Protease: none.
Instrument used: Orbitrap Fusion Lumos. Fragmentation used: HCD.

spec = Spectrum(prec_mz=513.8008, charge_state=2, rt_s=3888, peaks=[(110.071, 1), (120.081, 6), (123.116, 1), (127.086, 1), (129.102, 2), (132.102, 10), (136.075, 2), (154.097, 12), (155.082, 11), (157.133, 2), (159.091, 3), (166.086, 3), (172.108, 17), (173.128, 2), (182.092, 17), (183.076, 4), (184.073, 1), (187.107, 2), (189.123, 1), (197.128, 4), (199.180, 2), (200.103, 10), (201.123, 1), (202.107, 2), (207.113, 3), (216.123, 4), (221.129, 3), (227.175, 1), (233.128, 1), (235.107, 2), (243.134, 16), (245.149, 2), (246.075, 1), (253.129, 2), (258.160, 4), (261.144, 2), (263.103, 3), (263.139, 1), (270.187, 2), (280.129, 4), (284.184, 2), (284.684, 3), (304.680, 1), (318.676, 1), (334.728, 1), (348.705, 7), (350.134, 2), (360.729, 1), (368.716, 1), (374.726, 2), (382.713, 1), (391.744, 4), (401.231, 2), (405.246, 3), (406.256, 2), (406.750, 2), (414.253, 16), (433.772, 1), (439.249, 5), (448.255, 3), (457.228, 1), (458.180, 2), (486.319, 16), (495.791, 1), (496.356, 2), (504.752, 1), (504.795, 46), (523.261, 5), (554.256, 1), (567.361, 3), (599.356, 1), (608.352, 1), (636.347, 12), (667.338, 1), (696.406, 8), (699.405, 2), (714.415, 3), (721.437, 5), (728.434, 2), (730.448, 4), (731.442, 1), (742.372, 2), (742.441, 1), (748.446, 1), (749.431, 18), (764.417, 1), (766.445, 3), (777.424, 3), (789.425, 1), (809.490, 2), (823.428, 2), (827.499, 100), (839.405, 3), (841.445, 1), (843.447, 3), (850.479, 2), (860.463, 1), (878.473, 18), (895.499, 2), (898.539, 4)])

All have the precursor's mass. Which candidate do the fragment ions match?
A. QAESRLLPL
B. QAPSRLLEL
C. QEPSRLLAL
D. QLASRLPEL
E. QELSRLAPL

QAPSRLLEL, candidate B.

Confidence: high
Interpreted peaks: 132.102 [y1], 261.144 [y2], 730.448 [y6], 827.499 [y7], 414.253 [y7^2], 898.539 [y8], 200.103 [b2], 895.499 [b8], 448.255 [b8^2], 243.134 [y2-H2O], 809.490 [y7-H2O], 405.246 [y7-H2O^2], 182.092 [b2-H2O], 183.076 [b2-NH3], 280.129 [b3-NH3], 523.261 [b5-NH3], 636.347 [b6-NH3], 318.676 [b6-NH3^2], 748.446 [b7-H2O], 749.431 [b7-NH3], 374.726 [b7-H2O^2], 878.473 [b8-NH3], 439.249 [b8-H2O^2], 172.108 [a2], 504.795 [precursor-H2O^2], 199.180 [internal-LL-CO], 227.175 [internal-LL], 567.361 [internal-PSRLL], 696.406 [internal-PSRLLE]